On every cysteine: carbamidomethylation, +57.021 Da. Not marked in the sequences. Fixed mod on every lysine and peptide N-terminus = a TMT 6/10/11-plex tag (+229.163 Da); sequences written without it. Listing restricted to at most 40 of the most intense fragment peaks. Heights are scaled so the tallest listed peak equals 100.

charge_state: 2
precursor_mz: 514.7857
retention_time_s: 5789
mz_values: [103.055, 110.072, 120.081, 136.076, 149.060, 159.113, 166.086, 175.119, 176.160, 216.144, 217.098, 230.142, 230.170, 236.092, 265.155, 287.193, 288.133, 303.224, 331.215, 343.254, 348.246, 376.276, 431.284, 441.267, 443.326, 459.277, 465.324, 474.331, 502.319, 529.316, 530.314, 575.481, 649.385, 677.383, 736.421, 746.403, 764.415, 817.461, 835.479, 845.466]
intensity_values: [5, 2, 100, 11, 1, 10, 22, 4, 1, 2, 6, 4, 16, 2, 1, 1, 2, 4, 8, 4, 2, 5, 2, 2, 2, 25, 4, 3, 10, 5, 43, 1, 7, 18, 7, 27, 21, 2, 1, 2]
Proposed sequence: TQAFSVF
Estimated confidence: firm, 99%
Modifications: only the fixed ones | Elemental formula: C46[13C]4H74N9[15N]O13 | Monoisotopic mass: 1027.5541 Da | Error: +2.6 ppm | Bonds covered: 6 of 6 | Source protein: Sushi domain-containing protein (A0ABI7W889) | Location: 44-50 | Measured neutral mass: 1027.557 Da | Cleavage: one end was not made by the enzyme | Stretches of unproven order: none
Fragment ions:
ion	m/z
imm(F)	120.081
y1	166.086
tag ion	230.170
y2	265.155
a1	303.224
b1	331.215
a2	431.284
b2-H2O	441.267
b2	459.277
a3	502.319
b3	530.314
a4	649.385
b4	677.383
a5	736.421
b5-H2O	746.403
b5	764.415
b6-H2O	845.466

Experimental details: The sample originates from Felis catus. Experimental condition: material: serum. Digestion enzyme: trypsin. Acquired on Q Exactive.